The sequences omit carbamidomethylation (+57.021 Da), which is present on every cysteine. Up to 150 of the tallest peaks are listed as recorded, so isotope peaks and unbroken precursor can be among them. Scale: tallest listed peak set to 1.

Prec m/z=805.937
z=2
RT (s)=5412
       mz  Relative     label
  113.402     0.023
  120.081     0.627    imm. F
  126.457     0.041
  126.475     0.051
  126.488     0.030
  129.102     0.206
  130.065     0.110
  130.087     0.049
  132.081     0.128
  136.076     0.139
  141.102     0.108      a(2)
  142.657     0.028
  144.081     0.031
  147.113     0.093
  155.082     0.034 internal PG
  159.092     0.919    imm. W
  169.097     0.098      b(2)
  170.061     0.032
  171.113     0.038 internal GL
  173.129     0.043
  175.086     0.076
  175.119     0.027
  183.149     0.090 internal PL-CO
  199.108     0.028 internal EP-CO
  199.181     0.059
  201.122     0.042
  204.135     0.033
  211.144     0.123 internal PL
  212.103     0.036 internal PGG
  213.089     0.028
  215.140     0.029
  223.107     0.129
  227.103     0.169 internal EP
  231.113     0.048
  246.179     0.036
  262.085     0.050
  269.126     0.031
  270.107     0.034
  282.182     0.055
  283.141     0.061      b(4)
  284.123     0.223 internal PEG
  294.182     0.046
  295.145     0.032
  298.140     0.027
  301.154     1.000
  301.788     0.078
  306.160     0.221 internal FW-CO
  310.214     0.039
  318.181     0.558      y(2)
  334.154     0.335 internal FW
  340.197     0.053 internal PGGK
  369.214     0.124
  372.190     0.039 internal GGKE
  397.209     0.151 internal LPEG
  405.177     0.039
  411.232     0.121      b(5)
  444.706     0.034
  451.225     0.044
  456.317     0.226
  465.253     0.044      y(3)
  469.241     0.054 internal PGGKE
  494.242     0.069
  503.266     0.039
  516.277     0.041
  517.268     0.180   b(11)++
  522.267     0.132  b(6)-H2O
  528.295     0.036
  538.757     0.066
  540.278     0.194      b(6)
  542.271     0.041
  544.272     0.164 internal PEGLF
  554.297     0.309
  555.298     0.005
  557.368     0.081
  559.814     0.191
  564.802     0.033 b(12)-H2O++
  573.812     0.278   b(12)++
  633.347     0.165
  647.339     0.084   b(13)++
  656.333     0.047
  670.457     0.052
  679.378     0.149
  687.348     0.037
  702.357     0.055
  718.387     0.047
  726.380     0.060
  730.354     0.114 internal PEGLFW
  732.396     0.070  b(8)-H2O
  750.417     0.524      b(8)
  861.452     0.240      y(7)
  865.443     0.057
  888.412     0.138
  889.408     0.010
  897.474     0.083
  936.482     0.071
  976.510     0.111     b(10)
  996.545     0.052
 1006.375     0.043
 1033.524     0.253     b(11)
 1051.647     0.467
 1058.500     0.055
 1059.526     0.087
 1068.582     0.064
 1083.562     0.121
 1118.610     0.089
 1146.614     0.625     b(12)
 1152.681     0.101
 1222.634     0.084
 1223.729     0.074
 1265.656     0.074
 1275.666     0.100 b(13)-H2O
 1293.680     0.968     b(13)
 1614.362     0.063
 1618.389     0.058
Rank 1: APGGKEPLPEGLFWL 0.99
Theoretical neutral mass: 1609.8504 Da
Explained intensity: 55%
Bonds covered: 9 of 14
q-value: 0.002
From protein: Citrate synthase (SMACR_02401, A0A8S8ZFM5)
Peptide ends: one end was not made by the enzyme

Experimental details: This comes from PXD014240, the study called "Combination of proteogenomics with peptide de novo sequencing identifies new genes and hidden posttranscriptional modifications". The biological material was derived from Sordaria macrospora. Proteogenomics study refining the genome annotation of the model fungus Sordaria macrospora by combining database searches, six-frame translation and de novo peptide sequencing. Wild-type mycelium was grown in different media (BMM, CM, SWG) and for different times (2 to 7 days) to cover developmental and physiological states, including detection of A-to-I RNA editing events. Sample details: strain: R19027 (wild type); genotype: wild type; genome: PRJNA391581; material: mycelium; time: 7 days; medium: BMM liquid medium; method: trypsin digestion, pH 8. Enzyme used for proteolysis: trypsin.